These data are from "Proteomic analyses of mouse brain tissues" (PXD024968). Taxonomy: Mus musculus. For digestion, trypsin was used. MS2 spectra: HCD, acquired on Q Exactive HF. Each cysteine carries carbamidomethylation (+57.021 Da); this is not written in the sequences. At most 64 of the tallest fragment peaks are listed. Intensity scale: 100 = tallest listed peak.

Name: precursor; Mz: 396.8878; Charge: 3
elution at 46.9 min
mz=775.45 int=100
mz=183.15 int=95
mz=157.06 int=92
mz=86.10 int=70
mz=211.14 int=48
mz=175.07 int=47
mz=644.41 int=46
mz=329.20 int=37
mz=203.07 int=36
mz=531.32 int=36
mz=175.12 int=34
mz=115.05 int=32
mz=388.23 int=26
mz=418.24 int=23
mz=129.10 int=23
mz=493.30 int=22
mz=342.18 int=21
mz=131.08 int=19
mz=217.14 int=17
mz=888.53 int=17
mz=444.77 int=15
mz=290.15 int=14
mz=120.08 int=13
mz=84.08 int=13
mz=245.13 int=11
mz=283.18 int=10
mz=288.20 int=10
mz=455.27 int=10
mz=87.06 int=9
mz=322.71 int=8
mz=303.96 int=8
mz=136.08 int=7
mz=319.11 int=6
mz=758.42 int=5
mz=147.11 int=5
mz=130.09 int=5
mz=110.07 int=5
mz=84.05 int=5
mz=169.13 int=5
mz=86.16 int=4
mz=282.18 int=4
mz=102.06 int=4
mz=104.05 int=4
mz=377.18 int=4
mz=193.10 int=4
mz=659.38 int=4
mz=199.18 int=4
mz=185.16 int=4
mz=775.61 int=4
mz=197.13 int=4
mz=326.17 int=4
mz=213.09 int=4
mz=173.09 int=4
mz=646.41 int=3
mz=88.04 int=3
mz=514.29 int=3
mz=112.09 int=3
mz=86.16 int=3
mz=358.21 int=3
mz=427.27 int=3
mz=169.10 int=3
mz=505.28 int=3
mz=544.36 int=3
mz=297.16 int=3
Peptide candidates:
* SDPIMLLKDR via the M+1 peak | probable, 90%
* HYPFLLDRK | outside chance, 5%
Mods: none
Chemical formula: C51H90N14O16S
Matched intensity: 71%
Backbone bonds with an ion: 8 of 9
Stretches of unproven order: S1-D2
Annotated peaks, taking the likeliest candidate: imm(K-NH3) (84.08), imm(L/I) (86.10), imm(D) (88.04), imm(M) (104.05), imm(R-NH3) (112.09), a2 (175.07), y1 (175.12), PI-CO internal (183.15), b2 (203.07), PI internal (211.14), DP internal (213.09), IM-CO internal (217.14), IM internal (245.13), y2 (290.15), y5++ (322.71), DPI internal (326.17), y8+++ (329.20), PIM internal (342.18), IML internal (358.21), y6++ (388.23), y3 (418.24), y7++ (444.77), PIML internal (455.27), y8++ (493.30), y4-NH3 (514.29), y4 (531.32), y5 (644.41), y6-NH3 (758.42), y6 (775.45), y7 (888.53)